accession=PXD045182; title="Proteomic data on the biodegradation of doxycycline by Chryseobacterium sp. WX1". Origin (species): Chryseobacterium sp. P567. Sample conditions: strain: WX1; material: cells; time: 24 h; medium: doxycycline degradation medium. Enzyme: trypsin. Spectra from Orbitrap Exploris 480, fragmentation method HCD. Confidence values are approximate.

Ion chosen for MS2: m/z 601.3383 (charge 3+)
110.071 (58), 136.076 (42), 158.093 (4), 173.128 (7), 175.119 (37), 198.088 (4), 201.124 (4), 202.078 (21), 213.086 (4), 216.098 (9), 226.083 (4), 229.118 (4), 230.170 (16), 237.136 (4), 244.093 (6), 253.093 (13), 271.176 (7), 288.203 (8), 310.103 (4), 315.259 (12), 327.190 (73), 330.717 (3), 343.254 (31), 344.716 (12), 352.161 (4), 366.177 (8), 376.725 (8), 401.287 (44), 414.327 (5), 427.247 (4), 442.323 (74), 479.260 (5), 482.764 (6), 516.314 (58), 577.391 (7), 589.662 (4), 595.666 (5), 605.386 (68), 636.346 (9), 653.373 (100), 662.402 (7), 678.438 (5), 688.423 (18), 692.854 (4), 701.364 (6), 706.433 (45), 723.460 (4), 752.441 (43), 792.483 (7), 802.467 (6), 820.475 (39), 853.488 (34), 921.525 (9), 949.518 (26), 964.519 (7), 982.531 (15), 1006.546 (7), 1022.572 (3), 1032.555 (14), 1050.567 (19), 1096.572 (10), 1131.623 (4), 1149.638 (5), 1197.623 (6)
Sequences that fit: {"[TMT6plex]-IVYTNETVHDILR": "99%"}
Modifications: a TMT 6/10/11-plex tag on the N-terminus; Formula: C78[13C]4H133N20[15N]O24; Calculated monoisotopic mass: 1800.9937 Da; Bond coverage: 12 of 12; Measured neutral mass: 1800.993 Da; Cleavage: one end was not made by the enzyme; Residues whose order the peaks leave open: none
Annotation:
ion	m/z
y1	175.119
y2	288.203
y3	401.287
y4	516.314
y5	653.373
y5++	327.190
y6	752.441
y6++	376.725
y7	853.488
y7++	427.247
y8	982.531
y9	1096.572
y10	1197.623
b1	343.254
b2	442.323
b3	605.386
b4	706.433
b5	820.475
b6	949.518
b7	1050.567
b8	1149.638
b10++	701.364
y1-NH3	158.093
y2-NH3	271.176
y5-NH3	636.346
y8-H2O	964.519
y8-H2O++	482.764
b4-H2O	688.423
b5-H2O	802.467
b7-H2O	1032.555
b8-H2O	1131.623
b10-NH3++	692.854
a1	315.259
a2	414.327
a3	577.391
a4	678.438
a5	792.483
a6	921.525
a7	1022.572
prec-NH3+++	595.666
TV-CO internal	173.128
TN-H2O internal	198.088
TV internal	201.124
TN internal	216.098
NE-H2O internal	226.083
DI internal	229.118
VH internal	237.136
NE internal	244.093
HD internal	253.093
VHD internal	352.161
HDI internal	366.177
HDIL internal	479.260
imm. H	110.071
imm. Y	136.076
tag ion	230.170